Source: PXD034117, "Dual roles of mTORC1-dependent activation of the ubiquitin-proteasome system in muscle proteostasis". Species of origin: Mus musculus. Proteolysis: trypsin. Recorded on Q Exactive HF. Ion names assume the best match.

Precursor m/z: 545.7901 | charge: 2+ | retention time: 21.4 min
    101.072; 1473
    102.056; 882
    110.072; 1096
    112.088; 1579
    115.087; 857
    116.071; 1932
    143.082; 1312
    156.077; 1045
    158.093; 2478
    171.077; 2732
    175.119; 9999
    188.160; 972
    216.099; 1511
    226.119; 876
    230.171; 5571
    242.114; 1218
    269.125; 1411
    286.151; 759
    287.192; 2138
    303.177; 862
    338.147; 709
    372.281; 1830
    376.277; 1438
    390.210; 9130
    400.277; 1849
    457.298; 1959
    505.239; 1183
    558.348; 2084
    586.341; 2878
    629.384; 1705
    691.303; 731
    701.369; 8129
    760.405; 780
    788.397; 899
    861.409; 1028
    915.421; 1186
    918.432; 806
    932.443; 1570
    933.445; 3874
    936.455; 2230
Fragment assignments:
* 175.119 = y1 +R
* 303.177 = y2 +Q
* 390.210 = y3 +S
* 505.239 = y4 +D
* 691.303 = y6 +GE
* 287.192 = b1 +[TMT6plex]-G
* 400.277 = b2 +L
* 457.298 = b3 +G
* 586.341 = b4 +E
* 701.369 = b5 +D
* 788.397 = b6 +S
* 158.093 = y1-NH3
* 286.151 = y2-NH3
* 372.281 = a2
* 558.348 = a4
* 760.405 = a6
* 216.099 = int SQ
* 101.072 = imm(Q)
* 102.056 = imm(E)
* 112.088 = imm(R-NH3)
* 230.171 = whole tag
Likeliest peptide: [TMT6plex]-GLGEDSQR
Estimated confidence: 99%
Molecular formula: C41[13C]4H76N13[15N]O17
Theoretical neutral mass: 1089.5617 Da
Precursor error: +3.6 ppm
Share of listed intensity explained: 68%
Bond coverage: 7 of 7
Protein: Alpha-mannosidase 2C1 (Man2c1, Q91W89)
Measured neutral mass: 1089.566 Da